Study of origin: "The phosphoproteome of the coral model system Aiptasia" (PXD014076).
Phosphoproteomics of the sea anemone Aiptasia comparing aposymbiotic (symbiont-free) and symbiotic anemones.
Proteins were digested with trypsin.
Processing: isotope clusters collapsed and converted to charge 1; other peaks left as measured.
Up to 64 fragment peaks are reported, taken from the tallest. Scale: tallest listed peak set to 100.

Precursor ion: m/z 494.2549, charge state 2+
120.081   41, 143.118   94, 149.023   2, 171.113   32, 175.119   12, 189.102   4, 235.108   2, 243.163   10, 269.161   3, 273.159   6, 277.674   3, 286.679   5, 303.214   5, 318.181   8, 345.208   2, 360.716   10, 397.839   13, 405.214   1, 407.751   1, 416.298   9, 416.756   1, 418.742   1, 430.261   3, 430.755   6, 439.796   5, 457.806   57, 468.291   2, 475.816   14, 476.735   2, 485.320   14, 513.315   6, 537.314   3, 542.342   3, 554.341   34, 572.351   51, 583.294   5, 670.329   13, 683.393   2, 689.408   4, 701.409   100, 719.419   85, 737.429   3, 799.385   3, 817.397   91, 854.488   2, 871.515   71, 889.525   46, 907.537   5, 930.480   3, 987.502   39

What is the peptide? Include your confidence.
* GIFSS(+79.97)LKR (0.99)

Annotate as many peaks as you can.
Imm-F 120.081
a2+ 143.118
b2+ 171.113
y1+ 175.119
int. FS 235.108
y4-H3PO4++ 243.163
y5-H3PO4++ 286.679
y2+ 303.214
b3+ 318.181
b4+ 405.214
y3+ 416.298
y7-H3PO4++ 416.756
y4-H3PO4+ 485.320
y5-H3PO4+ 572.351
y4+ 583.294
y5+ 670.329
y6-H3PO4+ 719.419
y6-H2O+ 799.385
y6+ 817.397
y7+ 930.480
precursor+ 987.502